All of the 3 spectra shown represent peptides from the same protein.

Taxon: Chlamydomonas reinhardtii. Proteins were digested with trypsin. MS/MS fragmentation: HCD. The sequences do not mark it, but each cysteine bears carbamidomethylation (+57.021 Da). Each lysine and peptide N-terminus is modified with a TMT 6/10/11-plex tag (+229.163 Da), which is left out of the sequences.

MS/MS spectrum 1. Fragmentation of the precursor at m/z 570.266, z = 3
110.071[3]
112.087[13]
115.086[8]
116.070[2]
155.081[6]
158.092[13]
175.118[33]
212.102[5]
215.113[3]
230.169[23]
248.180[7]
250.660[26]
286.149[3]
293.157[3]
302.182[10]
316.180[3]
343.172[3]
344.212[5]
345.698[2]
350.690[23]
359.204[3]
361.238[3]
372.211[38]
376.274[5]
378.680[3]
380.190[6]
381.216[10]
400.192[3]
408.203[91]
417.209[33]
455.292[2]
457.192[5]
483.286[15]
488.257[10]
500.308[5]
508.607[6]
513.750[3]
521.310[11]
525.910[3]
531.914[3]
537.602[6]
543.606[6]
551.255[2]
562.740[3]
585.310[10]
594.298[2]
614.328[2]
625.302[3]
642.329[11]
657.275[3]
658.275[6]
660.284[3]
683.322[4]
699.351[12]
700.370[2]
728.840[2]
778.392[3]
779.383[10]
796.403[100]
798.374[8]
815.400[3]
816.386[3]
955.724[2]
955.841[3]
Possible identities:
* GGRMS[+79.9663]DPGGPAGGGAR (prob. 0.99)
Assignments: R-NH3 immonium = 112.087, PG internal = 155.081, y_1-NH3 = 158.092, y_1 = 175.118, PGG internal = 212.102, tag ion = 230.169, b_3^2+ = 250.660, y_3-NH3 = 286.149, y_7^2+ = 293.157, b_4^2+ = 316.180, y_4-NH3 = 343.172, b_2 = 344.212, b_5-H3PO4^2+ = 350.690, PGGPA internal = 380.190, y_5-NH3 = 400.192, b_6-H3PO4^2+ = 408.203, b_6^2+ = 457.192, b_3-NH3 = 483.286, y_6 = 488.257, b_3 = 500.308, b_9-H3PO4^2+ = 513.750, prec-H3PO4^3+ = 537.602, b_9^2+ = 562.740, y_7 = 585.310, b_4-NH3 = 614.328, y_8-NH3 = 625.302, y_8 = 642.329, b_14-H3PO4^2+ = 683.322, y_9 = 699.351, b_5-H3PO4 = 700.370, y_10-NH3 = 779.383, y_10 = 796.403, b_6-H3PO4 = 815.400

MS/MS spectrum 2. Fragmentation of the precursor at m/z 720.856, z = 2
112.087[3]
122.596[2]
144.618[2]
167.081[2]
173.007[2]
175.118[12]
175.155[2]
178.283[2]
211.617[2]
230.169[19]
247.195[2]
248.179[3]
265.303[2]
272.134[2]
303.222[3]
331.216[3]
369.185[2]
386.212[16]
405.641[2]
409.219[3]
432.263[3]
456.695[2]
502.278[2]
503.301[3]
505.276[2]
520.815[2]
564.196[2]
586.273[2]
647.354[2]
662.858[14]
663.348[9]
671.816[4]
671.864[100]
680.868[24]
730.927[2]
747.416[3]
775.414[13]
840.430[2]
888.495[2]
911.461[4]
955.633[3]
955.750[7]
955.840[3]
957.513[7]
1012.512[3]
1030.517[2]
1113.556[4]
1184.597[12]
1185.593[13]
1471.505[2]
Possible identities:
* TTASGQLS[+79.9663]PNR (prob. 0.99)
Assignments: R-NH3 immonium = 112.087, y_1 = 175.118, tag ion = 230.169, y_2-NH3 = 272.134, a_1 = 303.222, b_1 = 331.216, y_3-NH3 = 369.185, y_3 = 386.212, b_2 = 432.263, b_3 = 503.301, b_5 = 647.354, prec-H3PO4^2+ = 671.864, a_6 = 747.416, b_6 = 775.414, y_8-H3PO4 = 840.430, b_7 = 888.495, y_9-H3PO4 = 911.461, b_8-H3PO4 = 957.513, y_10-H3PO4 = 1012.512

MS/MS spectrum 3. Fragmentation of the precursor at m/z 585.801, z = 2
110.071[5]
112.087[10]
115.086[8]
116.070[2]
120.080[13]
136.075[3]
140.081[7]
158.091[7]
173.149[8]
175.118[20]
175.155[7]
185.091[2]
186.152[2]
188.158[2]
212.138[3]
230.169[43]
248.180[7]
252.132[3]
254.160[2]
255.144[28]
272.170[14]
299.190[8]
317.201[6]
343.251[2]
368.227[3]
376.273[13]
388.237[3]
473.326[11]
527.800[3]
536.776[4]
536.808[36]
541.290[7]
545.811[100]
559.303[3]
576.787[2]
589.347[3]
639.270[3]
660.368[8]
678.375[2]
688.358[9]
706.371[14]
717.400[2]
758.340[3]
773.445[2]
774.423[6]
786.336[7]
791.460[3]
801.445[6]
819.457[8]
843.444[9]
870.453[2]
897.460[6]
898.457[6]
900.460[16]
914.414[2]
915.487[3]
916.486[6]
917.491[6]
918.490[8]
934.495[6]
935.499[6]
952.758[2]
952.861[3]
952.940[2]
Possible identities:
* S[+79.9663]GGAGFLPR (prob. 0.90)
Assignments: R-NH3 immonium = 112.087, F immonium = 120.080, y_1-NH3 = 158.091, y_1 = 175.118, tag ion = 230.169, y_2-H2O = 254.160, y_2-NH3 = 255.144, y_2 = 272.170, y_3-NH3 = 368.227, prec-H3PO4^2+ = 536.808, b_5-H3PO4 = 541.290, prec-H2O^2+ = 576.787, y_5 = 589.347, b_5 = 639.270, b_6-H3PO4 = 688.358, y_7 = 717.400, a_6 = 758.340, y_8 = 774.423, b_6 = 786.336, b_7-H3PO4 = 801.445

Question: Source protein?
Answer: Uncharacterized protein (CHLRE_11g479550v5, A0A2K3D8K9).

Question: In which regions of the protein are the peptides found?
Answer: GGRMSDPGGPAGGGAR (955-970), SGGAGFLPR (1056-1064), TTASGQLSPNR (1125-1135).

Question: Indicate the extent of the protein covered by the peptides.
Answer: Sequence coverage is 3% (36 of 1357 residues).